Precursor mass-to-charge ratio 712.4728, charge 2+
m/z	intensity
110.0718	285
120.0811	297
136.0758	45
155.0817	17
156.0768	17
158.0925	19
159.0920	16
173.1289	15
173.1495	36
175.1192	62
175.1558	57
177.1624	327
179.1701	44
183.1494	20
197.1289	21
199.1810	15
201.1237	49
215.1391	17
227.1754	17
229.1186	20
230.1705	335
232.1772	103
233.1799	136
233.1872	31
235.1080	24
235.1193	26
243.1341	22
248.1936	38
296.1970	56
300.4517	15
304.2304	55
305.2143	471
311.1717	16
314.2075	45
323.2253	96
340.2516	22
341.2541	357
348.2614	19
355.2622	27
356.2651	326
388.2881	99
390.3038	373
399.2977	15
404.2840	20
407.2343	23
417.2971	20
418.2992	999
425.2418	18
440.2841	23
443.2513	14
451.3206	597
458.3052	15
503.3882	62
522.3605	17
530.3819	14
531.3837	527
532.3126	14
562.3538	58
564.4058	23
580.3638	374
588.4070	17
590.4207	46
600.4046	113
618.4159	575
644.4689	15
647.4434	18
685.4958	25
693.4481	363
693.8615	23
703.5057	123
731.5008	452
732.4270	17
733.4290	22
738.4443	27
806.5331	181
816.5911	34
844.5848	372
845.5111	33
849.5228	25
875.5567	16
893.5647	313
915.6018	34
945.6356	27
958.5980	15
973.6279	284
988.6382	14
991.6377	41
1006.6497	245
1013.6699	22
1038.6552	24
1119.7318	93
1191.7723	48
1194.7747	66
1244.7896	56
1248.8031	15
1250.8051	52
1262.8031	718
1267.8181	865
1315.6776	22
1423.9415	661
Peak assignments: 451.3206 is y1; 580.3638 is y2; 693.4481 is y3; 806.5331 is y4; 893.5647 is y5; 1006.6497 is y6; 418.2992 is b1; 531.3837 is b2; 618.4159 is b3; 731.5008 is b4; 844.5848 is b5; 973.6279 is b6; 562.3538 is y2-H2O; 875.5567 is y5-H2O; 988.6382 is y6-H2O; 600.4046 is b3-H2O; 390.3038 is a1; 503.3882 is a2; 590.4207 is a3; 703.5057 is a4; 816.5911 is a5; 945.6356 is a6; 1423.9415 is parent; 173.1289 is int. LS-CO; 199.1810 is int. LL-CO; 201.1237 is int. LS; 215.1391 is int. LE-CO; 227.1754 is int. LL; 243.1341 is int. LE; 296.1970 is int. LSL-H2O; 314.2075 is int. LSL; 443.2513 is int. SLLE; 305.2143 is whole tag
Assignment: [TMTpro]-LLSLLEK[TMTpro] (prob. 0.60); [TMTpro]-LISLIEK[TMTpro] (prob. 0.40)
These differ only by I and L, which have the same mass.
Measured neutral mass: 1422.931 Da

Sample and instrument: Sample origin: Homo sapiens. Protease for the digest: trypsin. Spectra from Q Exactive HF-X. Fragment m/z values are singly charged equivalents where a charge could be assigned, and as recorded otherwise.